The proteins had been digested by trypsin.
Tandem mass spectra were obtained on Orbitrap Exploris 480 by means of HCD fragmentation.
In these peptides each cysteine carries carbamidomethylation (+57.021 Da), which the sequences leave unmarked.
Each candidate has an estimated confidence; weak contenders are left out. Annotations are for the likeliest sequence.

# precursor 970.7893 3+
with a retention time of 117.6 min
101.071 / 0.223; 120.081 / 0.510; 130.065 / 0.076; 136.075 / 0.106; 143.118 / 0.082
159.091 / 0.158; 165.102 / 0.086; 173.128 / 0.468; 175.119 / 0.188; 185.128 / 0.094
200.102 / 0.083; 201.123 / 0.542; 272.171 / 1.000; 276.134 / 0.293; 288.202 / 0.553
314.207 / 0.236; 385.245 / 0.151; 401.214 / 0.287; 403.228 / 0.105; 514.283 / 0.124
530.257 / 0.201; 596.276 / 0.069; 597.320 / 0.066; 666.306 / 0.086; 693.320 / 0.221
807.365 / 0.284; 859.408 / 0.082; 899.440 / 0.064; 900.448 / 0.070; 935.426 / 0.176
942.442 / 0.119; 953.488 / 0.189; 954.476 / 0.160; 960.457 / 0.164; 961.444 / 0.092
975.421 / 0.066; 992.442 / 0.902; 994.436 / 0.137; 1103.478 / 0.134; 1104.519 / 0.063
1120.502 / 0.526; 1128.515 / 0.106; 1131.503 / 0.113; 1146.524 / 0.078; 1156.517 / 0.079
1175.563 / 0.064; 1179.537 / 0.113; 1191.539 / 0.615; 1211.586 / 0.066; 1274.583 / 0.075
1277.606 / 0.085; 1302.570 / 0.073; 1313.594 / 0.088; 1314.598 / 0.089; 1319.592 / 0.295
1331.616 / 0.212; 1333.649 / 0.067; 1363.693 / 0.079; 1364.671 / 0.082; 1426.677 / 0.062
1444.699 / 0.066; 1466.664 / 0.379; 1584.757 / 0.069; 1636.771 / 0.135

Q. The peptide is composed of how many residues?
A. It contains 25 residues.

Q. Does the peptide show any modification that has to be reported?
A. None to report.

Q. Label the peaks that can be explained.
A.
175.119 → y1+ +R
272.171 → y2+ +P
401.214 → y3+ +E
530.257 → y4+ +E
693.320 → y5+ +Y
807.365 → y6+ +N
935.426 → y7+ +Q
992.442 → y8+ +G
1120.502 → y9+ +Q
1191.539 → y10+ +A
596.276 → y10++
1319.592 → y11+ +Q
1466.664 → y12+ +F
1636.771 → y14+ +GI
201.123 → b2+ +TV
314.207 → b3+ +L
385.245 → b4+ +A
514.283 → b5+ +E
859.408 → b8+ +TED
960.457 → b9+ +T
1146.524 → b10+ +W
1274.583 → b11+ +Q
1331.616 → b12+ +G
1444.699 → b13+ +I
975.421 → y8-NH3+
1103.478 → y9-NH3+
1302.570 → y11-NH3+
597.320 → b6-H2O+
942.442 → b9-H2O+
1128.515 → b10-H2O+
1313.594 → b12-H2O+
1314.598 → b12-NH3+
1426.677 → b13-H2O+
173.128 → a2+
185.128 → LA internal
200.102 → QA internal
276.134 → FQ internal
101.071 → imm Q
120.081 → imm F
136.075 → imm Y
159.091 → imm W

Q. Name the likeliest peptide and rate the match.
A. TVLAETEDTWQGIFQAQGQNYEEPR
Conf.: 0.99

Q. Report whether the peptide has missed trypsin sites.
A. None were missed.

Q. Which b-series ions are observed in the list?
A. b2, b3, b4, b5, b8, b9, b10, b11, b12 and b13.

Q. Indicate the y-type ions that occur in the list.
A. y1, y2, y3, y4, y5, y6, y7, y8, y9, y10, y11, y12 and y14.

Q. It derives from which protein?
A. Transmembrane protease protein (RL3416, Q1MDS3, Rhizobium johnstonii), residues 104 to 128 (shared; other genes: 7).